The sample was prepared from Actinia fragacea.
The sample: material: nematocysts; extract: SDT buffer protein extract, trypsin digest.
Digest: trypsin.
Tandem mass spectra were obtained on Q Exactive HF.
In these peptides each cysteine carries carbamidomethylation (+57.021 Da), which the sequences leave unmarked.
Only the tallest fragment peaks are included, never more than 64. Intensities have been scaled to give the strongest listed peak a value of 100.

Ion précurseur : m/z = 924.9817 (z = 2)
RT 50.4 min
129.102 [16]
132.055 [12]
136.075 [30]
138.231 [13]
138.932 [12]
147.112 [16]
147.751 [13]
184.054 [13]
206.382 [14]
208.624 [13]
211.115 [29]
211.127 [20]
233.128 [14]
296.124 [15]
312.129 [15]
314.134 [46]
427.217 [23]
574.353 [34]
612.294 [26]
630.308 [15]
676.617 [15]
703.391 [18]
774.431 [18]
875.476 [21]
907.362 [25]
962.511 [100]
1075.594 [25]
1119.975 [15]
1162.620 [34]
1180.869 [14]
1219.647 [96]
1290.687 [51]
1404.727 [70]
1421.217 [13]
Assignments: y1 at 147.11 | y6 at 574.35 | y7 at 703.39 | y8 at 774.43 | y9 at 875.48 | y10 at 962.51 | y11 at 1075.59 | y12 at 1162.62 | y13 at 1219.65 | y14 at 1290.69 | y15 at 1404.73 | b6 at 630.31 | y1-H2O at 129.10 | b3-H2O at 314.13 | b4-H2O at 427.22 | b6-H2O at 612.29
Interpretation: ETTLNAGSISTAEGSALVK - confident
Modified residues: none
Calculated mass: 1847.9476 Da
Precursor error: +0.7 ppm
From protein: Ribosomal RNA-processing protein 43 (LOC116288307, A0A6P8HE68)
Position in protein: 33-51
Precursor neutral mass: 1847.949 Da
Order not shown by the fragments: E1-L4, G14-V18